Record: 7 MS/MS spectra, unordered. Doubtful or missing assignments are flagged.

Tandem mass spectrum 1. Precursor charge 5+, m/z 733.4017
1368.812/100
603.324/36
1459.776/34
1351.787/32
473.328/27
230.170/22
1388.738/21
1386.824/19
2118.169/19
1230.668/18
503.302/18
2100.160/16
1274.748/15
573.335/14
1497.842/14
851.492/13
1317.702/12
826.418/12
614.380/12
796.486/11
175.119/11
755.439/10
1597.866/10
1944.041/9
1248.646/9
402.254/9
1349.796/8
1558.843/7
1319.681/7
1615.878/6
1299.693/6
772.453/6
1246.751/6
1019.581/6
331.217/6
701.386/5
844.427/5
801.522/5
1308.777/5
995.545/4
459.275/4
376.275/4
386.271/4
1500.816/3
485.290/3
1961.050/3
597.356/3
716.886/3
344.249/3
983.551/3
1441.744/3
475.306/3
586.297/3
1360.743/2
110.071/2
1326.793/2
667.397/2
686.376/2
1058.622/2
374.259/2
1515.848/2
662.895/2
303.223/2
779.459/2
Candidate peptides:
  [TMT6plex]-K[TMT6plex]VDEGAGDSAAVASGGAQTLALAGSPAPSGHPK[TMT6plex] as its M+1 isotope (prob. 90%)
Calculated mass: 3660.9680 Da
Protein's organism: Homo sapiens
Order taken from the database: K1-D3, E4-A6, G7-D8, A13-S25, P26-A27, P28-H31
Peak identities:
1368.812/100 [unknown]
603.324/36 [unknown]
1459.776/34 [b11]
1351.787/32 [unknown]
473.328/27 [y2]
230.170/22 [intact tag]
1388.738/21 [b10]
1386.824/19 [unknown]
2118.169/19 [unknown]
1230.668/18 [b8]
503.302/18 [unknown]
2100.160/16 [unknown]
1274.748/15 [unknown]
573.335/14 [unknown]
1497.842/14 [unknown]
851.492/13 [y6]
1317.702/12 [b9]
826.418/12 [unknown]
614.380/12 [unknown]
796.486/11 [unknown]
175.119/11 [unknown]
755.439/10 [unknown]
1597.866/10 [unknown]
1944.041/9 [unknown]
1248.646/9 [unknown]
402.254/9 [unknown]
1349.796/8 [unknown]
1558.843/7 [b12]
1319.681/7 [unknown]
1615.878/6 [unknown]
1299.693/6 [b9-H2O]
772.453/6 [unknown]
1246.751/6 [unknown]
1019.581/6 [y8]
331.217/6 [unknown]
701.386/5 [y13-NH3^2]
844.427/5 [unknown]
801.522/5 [b3]
1308.777/5 [unknown]
995.545/4 [unknown]
459.275/4 [unknown]
376.275/4 [y1]
386.271/4 [unknown]
1500.816/3 [unknown]
485.290/3 [b5-H2O^2]
1961.050/3 [unknown]
597.356/3 [unknown]
716.886/3 [unknown]
344.249/3 [unknown]
983.551/3 [unknown]
1441.744/3 [unknown]
475.306/3 [unknown]
586.297/3 [unknown]
1360.743/2 [a10]
110.071/2 [Imm-H]
1326.793/2 [unknown]
667.397/2 [unknown]
686.376/2 [unknown]
1058.622/2 [b6]
374.259/2 [unknown]
1515.848/2 [unknown]
662.895/2 [unknown]
303.223/2 [unknown]
779.459/2 [unknown]

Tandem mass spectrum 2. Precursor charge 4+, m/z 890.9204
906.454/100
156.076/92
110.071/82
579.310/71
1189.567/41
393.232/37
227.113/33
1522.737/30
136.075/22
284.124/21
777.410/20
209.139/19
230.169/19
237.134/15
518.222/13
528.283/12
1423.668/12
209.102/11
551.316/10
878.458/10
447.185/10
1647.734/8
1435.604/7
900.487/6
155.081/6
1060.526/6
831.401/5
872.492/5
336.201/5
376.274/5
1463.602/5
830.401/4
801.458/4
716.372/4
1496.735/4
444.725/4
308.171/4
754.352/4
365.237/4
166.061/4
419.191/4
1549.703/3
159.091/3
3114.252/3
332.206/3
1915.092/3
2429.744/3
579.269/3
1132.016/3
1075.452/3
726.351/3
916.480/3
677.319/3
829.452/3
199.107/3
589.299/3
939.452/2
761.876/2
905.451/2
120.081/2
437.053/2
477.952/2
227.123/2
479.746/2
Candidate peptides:
  [TMT6plex]-YWPTEPGEYAVHVIC[Carbamidomethyl]DDEDIRDSPFIAH (prob. 90%)
Calculated mass: 3559.6557 Da
Protein's organism: Homo sapiens
Order taken from the database: P3-T4, P6-G7, Y9-A10, V13-D19, I20-I26
Peak identities:
906.454/100 [b5]
156.076/92 [y1]
110.071/82 [Imm-H]
579.310/71 [b2]
1189.567/41 [b8]
393.232/37 [b1]
227.113/33 [y2]
1522.737/30 [b11]
136.075/22 [Imm-Y]
284.124/21 [int(EPG)]
777.410/20 [b4]
209.139/19 [int(VH-CO)]
230.169/19 [intact tag]
237.134/15 [int(VH)]
518.222/13 [int(PGEYA)]
528.283/12 [y9^2]
1423.668/12 [b10]
209.102/11 [y2-H2O]
551.316/10 [a2]
878.458/10 [a5]
447.185/10 [int(PGEY)]
1647.734/8 [unknown]
1435.604/7 [unknown]
900.487/6 [unknown]
155.081/6 [int(PG)]
1060.526/6 [b7]
831.401/5 [unknown]
872.492/5 [unknown]
336.201/5 [int(VHV)]
376.274/5 [unknown]
1463.602/5 [unknown]
830.401/4 [b12^2]
801.458/4 [unknown]
716.372/4 [unknown]
1496.735/4 [unknown]
444.725/4 [unknown]
308.171/4 [int(AVH)]
754.352/4 [unknown]
365.237/4 [a1]
166.061/4 [unknown]
419.191/4 [unknown]
1549.703/3 [unknown]
159.091/3 [Imm-W]
3114.252/3 [unknown]
332.206/3 [unknown]
1915.092/3 [unknown]
2429.744/3 [unknown]
579.269/3 [unknown]
1132.016/3 [unknown]
1075.452/3 [unknown]
726.351/3 [unknown]
916.480/3 [unknown]
677.319/3 [unknown]
829.452/3 [unknown]
199.107/3 [int(PT)]
589.299/3 [unknown]
939.452/2 [unknown]
761.876/2 [unknown]
905.451/2 [unknown]
120.081/2 [Imm-F]
437.053/2 [unknown]
477.952/2 [unknown]
227.123/2 [unknown]
479.746/2 [unknown]

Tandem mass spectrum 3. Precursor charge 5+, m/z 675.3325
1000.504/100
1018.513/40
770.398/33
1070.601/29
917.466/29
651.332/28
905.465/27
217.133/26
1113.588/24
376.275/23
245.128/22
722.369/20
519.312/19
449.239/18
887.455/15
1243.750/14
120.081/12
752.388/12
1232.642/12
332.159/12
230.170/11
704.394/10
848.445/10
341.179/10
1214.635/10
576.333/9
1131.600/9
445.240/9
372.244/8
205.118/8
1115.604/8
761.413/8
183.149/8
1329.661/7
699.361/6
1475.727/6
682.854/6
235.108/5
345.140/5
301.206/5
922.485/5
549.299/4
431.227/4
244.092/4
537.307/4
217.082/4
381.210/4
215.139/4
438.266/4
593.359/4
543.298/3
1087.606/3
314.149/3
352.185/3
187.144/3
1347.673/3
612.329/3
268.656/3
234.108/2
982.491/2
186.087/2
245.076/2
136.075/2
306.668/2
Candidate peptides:
  [TMT6plex]-AAFGQGSGPIMLDEVQC[Carbamidomethyl]TGTEASLADC[Carbamidomethyl]K[TMT6plex] as its M+1 isotope (prob. 98%)
Calculated mass: 3370.6249 Da
Protein's organism: Homo sapiens
Order taken from the database: P9-I10, M11-A22, S23-L24
Peak identities:
1000.504/100 [unknown]
1018.513/40 [unknown]
770.398/33 [unknown]
1070.601/29 [unknown]
917.466/29 [unknown]
651.332/28 [y3]
905.465/27 [b8]
217.133/26 [unknown]
1113.588/24 [unknown]
376.275/23 [y1]
245.128/22 [unknown]
722.369/20 [y4]
519.312/19 [b3]
449.239/18 [unknown]
887.455/15 [b8-H2O]
1243.750/14 [unknown]
120.081/12 [Imm-F]
752.388/12 [unknown]
1232.642/12 [unknown]
332.159/12 [unknown]
230.170/11 [intact tag]
704.394/10 [b5]
848.445/10 [b7]
341.179/10 [unknown]
1214.635/10 [unknown]
576.333/9 [b4]
1131.600/9 [unknown]
445.240/9 [unknown]
372.244/8 [b2]
205.118/8 [unknown]
1115.604/8 [b10]
761.413/8 [b6]
183.149/8 [unknown]
1329.661/7 [unknown]
699.361/6 [unknown]
1475.727/6 [unknown]
682.854/6 [unknown]
235.108/5 [unknown]
345.140/5 [unknown]
301.206/5 [b1]
922.485/5 [y6]
549.299/4 [unknown]
431.227/4 [unknown]
244.092/4 [unknown]
537.307/4 [unknown]
217.082/4 [unknown]
381.210/4 [unknown]
215.139/4 [unknown]
438.266/4 [unknown]
593.359/4 [unknown]
543.298/3 [unknown]
1087.606/3 [a10]
314.149/3 [unknown]
352.185/3 [unknown]
187.144/3 [unknown]
1347.673/3 [unknown]
612.329/3 [unknown]
268.656/3 [y2^2]
234.108/2 [unknown]
982.491/2 [unknown]
186.087/2 [unknown]
245.076/2 [unknown]
136.075/2 [unknown]
306.668/2 [unknown]

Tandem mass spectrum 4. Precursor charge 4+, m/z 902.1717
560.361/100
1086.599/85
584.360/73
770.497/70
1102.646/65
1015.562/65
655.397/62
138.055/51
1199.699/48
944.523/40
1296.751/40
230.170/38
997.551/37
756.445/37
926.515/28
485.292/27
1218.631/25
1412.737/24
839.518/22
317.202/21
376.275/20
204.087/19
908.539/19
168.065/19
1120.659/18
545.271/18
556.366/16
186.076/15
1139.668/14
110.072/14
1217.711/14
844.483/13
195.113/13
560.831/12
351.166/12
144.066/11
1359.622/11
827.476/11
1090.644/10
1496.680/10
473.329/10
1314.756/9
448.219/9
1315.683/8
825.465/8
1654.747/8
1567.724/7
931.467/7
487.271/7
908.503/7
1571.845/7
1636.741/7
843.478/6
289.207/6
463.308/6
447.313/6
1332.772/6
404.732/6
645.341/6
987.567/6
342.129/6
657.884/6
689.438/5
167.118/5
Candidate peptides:
  [TMT6plex]-QEASTGQSPEDHASLAPPLSPDHS[Phospho]S[Phospho]LEAK[TMT6plex] as its M+1 isotope (prob. 20%)
  [TMT6plex]-QEASTGQSPEDHASLAPPLS[Phospho]PDHS[Phospho]SLEAK[TMT6plex] as its M+1 isotope (prob. 5%)
  [TMT6plex]-QEASTGQSPEDHASLAPPLS[Phospho]PDHSS[Phospho]LEAK[TMT6plex] as its M+1 isotope (prob. 5%)
  none of these (prob. 70%)
The site of the modification is ambiguous.
Peak identities, taking the likeliest candidate:
560.361/100 [unknown]
1086.599/85 [unknown]
584.360/73 [unknown]
770.497/70 [unknown]
1102.646/65 [unknown]
1015.562/65 [unknown]
655.397/62 [unknown]
138.055/51 [unknown]
1199.699/48 [unknown]
944.523/40 [unknown]
1296.751/40 [unknown]
230.170/38 [intact tag]
997.551/37 [unknown]
756.445/37 [unknown]
926.515/28 [unknown]
485.292/27 [unknown]
1218.631/25 [unknown]
1412.737/24 [unknown]
839.518/22 [unknown]
317.202/21 [unknown]
376.275/20 [y1]
204.087/19 [unknown]
908.539/19 [unknown]
168.065/19 [unknown]
1120.659/18 [unknown]
545.271/18 [unknown]
556.366/16 [unknown]
186.076/15 [unknown]
1139.668/14 [unknown]
110.072/14 [Imm-H]
1217.711/14 [unknown]
844.483/13 [unknown]
195.113/13 [unknown]
560.831/12 [unknown]
351.166/12 [unknown]
144.066/11 [unknown]
1359.622/11 [b11]
827.476/11 [unknown]
1090.644/10 [unknown]
1496.680/10 [b12]
473.329/10 [unknown]
1314.756/9 [unknown]
448.219/9 [unknown]
1315.683/8 [unknown]
825.465/8 [unknown]
1654.747/8 [b14]
1567.724/7 [b13]
931.467/7 [b7]
487.271/7 [b2]
908.503/7 [unknown]
1571.845/7 [unknown]
1636.741/7 [b14-H2O]
843.478/6 [unknown]
289.207/6 [unknown]
463.308/6 [unknown]
447.313/6 [y2]
1332.772/6 [unknown]
404.732/6 [unknown]
645.341/6 [b4]
987.567/6 [unknown]
342.129/6 [unknown]
657.884/6 [unknown]
689.438/5 [y4]
167.118/5 [unknown]

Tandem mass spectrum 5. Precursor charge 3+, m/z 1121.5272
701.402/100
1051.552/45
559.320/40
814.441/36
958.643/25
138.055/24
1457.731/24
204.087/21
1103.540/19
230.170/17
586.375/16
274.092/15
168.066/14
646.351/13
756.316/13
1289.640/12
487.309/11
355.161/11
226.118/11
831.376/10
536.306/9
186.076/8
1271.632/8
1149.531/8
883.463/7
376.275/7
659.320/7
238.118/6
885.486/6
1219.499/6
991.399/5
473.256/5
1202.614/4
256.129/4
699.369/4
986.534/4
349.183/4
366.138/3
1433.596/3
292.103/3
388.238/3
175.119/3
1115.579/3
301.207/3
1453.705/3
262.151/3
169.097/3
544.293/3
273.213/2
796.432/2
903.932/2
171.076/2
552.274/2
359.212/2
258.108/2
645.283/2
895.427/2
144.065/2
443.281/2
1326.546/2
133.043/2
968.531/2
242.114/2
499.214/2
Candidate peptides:
  [TMT6plex]-ASVVDPSTESSPAPQEGSEQPAS[Phospho]PASPLSSR as its M+1 isotope (prob. 98%)
Calculated mass: 3360.5561 Da
Protein's organism: Homo sapiens
Order taken from the database: P6-S7, P12-A13, P14-Q20, P21-S23, P24-A25, P27-L28
Peak identities:
701.402/100 [b5]
1051.552/45 [y11-H3PO4]
559.320/40 [y5]
814.441/36 [y8]
958.643/25 [unknown]
138.055/24 [unknown]
1457.731/24 [b13]
204.087/21 [unknown]
1103.540/19 [unknown]
230.170/17 [intact tag]
586.375/16 [b4]
274.092/15 [unknown]
168.066/14 [unknown]
646.351/13 [y6]
756.316/13 [unknown]
1289.640/12 [b11]
487.309/11 [b3]
355.161/11 [int(PQE)]
226.118/11 [int(PQ)]
831.376/10 [unknown]
536.306/9 [unknown]
186.076/8 [unknown]
1271.632/8 [b11-H2O]
1149.531/8 [y11]
883.463/7 [y9-H3PO4]
376.275/7 [unknown]
659.320/7 [unknown]
238.118/6 [int(SPA-H2O)]
885.486/6 [b7]
1219.499/6 [unknown]
991.399/5 [unknown]
473.256/5 [unknown]
1202.614/4 [b10]
256.129/4 [int(SPA)]
699.369/4 [unknown]
986.534/4 [b8]
349.183/4 [y3]
366.138/3 [unknown]
1433.596/3 [unknown]
292.103/3 [unknown]
388.238/3 [b2]
175.119/3 [y1]
1115.579/3 [b9]
301.207/3 [b1]
1453.705/3 [unknown]
262.151/3 [y2]
169.097/3 [int(PA)]
544.293/3 [unknown]
273.213/2 [a1]
796.432/2 [y8-H2O]
903.932/2 [y18-H3PO4^2]
171.076/2 [unknown]
552.274/2 [unknown]
359.212/2 [unknown]
258.108/2 [int(QE)]
645.283/2 [unknown]
895.427/2 [unknown]
144.065/2 [unknown]
443.281/2 [unknown]
1326.546/2 [unknown]
133.043/2 [unknown]
968.531/2 [b8-H2O]
242.114/2 [unknown]
499.214/2 [int(PQEGS)]

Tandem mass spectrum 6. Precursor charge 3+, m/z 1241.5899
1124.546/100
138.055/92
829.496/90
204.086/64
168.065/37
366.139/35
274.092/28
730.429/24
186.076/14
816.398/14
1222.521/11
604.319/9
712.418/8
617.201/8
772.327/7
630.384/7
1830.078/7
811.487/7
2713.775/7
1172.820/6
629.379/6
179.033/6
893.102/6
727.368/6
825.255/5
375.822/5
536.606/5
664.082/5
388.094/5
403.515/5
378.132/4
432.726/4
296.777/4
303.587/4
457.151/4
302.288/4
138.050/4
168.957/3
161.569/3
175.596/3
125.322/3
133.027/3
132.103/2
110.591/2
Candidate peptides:
  [TMT6plex]-ALSQTVPSSGTNGVSLPADC[Carbamidomethyl]TGAVPAAS[Phospho]PDTAAWR as its M+1 isotope (prob. 30%)
  [TMT6plex]-ALSQTVPSSGTN[Deamidated]GVSLPADC[Carbamidomethyl]TGAVPAAS[Phospho]PDTAAWR (prob. 30%)
  none of these (prob. 40%)
The 1 Da shift has two readings: isotope or deamidation.
Peak identities, taking the likeliest candidate:
1124.546/100 [y11-H3PO4]
138.055/92 [unknown]
829.496/90 [b6]
204.086/64 [unknown]
168.065/37 [unknown]
366.139/35 [unknown]
274.092/28 [unknown]
730.429/24 [b5]
186.076/14 [unknown]
816.398/14 [y7]
1222.521/11 [y11]
604.319/9 [y5]
712.418/8 [b5-H2O]
617.201/8 [unknown]
772.327/7 [unknown]
630.384/7 [b4+i]
1830.078/7 [unknown]
811.487/7 [b6-H2O]
2713.775/7 [unknown]
1172.820/6 [unknown]
629.379/6 [b4]
179.033/6 [unknown]
893.102/6 [unknown]
727.368/6 [unknown]
825.255/5 [unknown]
375.822/5 [unknown]
536.606/5 [unknown]
664.082/5 [unknown]
388.094/5 [unknown]
403.515/5 [unknown]
378.132/4 [unknown]
432.726/4 [unknown]
296.777/4 [unknown]
303.587/4 [unknown]
457.151/4 [unknown]
302.288/4 [unknown]
138.050/4 [unknown]
168.957/3 [unknown]
161.569/3 [unknown]
175.596/3 [unknown]
125.322/3 [unknown]
133.027/3 [unknown]
132.103/2 [unknown]
110.591/2 [unknown]

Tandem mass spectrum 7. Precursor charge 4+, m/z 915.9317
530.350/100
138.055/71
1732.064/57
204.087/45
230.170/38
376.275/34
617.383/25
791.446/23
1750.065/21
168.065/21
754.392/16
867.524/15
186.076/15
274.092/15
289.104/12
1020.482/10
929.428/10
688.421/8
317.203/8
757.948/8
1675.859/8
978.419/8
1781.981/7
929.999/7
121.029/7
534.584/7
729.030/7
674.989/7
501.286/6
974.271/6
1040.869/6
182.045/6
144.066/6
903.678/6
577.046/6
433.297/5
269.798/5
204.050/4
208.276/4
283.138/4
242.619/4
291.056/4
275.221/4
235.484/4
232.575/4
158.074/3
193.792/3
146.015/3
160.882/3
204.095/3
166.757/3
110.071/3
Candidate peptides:
  [TMT6plex]-SPSPS[Phospho]SPAAVN[Deamidated]HHSSSDISPVSNESTSSSPGK[TMT6plex] (prob. 85%)
  none of these (prob. 15%)
Calculated mass: 3659.6994 Da
Protein's organism: Homo sapiens
Order taken from the database: P2-S3, P4-D17, I18-T26
Peak identities:
530.350/100 [y3]
138.055/71 [unknown]
1732.064/57 [unknown]
204.087/45 [unknown]
230.170/38 [intact tag]
376.275/34 [y1]
617.383/25 [y4]
791.446/23 [y6]
1750.065/21 [unknown]
168.065/21 [unknown]
754.392/16 [b6-H3PO4]
867.524/15 [unknown]
186.076/15 [unknown]
274.092/15 [unknown]
289.104/12 [unknown]
1020.482/10 [unknown]
929.428/10 [b17-H3PO4^2]
688.421/8 [unknown]
317.203/8 [b1]
757.948/8 [unknown]
1675.859/8 [unknown]
978.419/8 [b17^2]
1781.981/7 [unknown]
929.999/7 [unknown]
121.029/7 [unknown]
534.584/7 [unknown]
729.030/7 [unknown]
674.989/7 [unknown]
501.286/6 [b3]
974.271/6 [unknown]
1040.869/6 [unknown]
182.045/6 [unknown]
144.066/6 [unknown]
903.678/6 [unknown]
577.046/6 [unknown]
433.297/5 [y2]
269.798/5 [unknown]
204.050/4 [unknown]
208.276/4 [unknown]
283.138/4 [unknown]
242.619/4 [unknown]
291.056/4 [unknown]
275.221/4 [unknown]
235.484/4 [unknown]
232.575/4 [unknown]
158.074/3 [unknown]
193.792/3 [unknown]
146.015/3 [unknown]
160.882/3 [unknown]
204.095/3 [unknown]
166.757/3 [unknown]
110.071/3 [Imm-H]

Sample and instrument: Source organism: Homo sapiens. The digest was prepared with trypsin. The measurements were made on Q Exactive. Fragment peaks have been charge-reduced to 1+ wherever their charge could be determined.